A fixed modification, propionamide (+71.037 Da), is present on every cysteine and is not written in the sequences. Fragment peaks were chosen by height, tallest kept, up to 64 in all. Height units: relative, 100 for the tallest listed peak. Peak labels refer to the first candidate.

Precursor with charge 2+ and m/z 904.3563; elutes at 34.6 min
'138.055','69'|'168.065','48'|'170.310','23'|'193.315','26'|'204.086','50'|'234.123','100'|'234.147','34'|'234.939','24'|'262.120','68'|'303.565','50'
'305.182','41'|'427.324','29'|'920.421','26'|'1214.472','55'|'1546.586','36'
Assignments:
234.147	y2 +SK
305.182	y3 +A
1214.472	y11
1546.586	y14 +SNM
262.120	b2 +NF
234.123	a2
Leading candidate: NFSNMDDEDNYSAASK
Assignment confidence: good, 90%
Elemental formula: C73H106N20O32S; Monoisotopic mass: 1806.7003 Da; Error: -1.2 ppm; Explained intensity: 49%; Bond coverage: 4 of 15; Protein: Centromere/kinetochore protein zw10 homolog (ZW10, A0AAF6DLP6); Residues: 615-630; Neutral mass: 1806.698 Da

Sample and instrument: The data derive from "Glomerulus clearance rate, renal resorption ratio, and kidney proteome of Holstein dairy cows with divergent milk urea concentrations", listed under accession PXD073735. Taxonomy: Bos taurus. Sample details: strain: German Holstein; material: kidney cortex and medulla; medium: total mixed ration, 15% crude protein. The digesting enzyme was trypsin. Instrument = Q Exactive HF.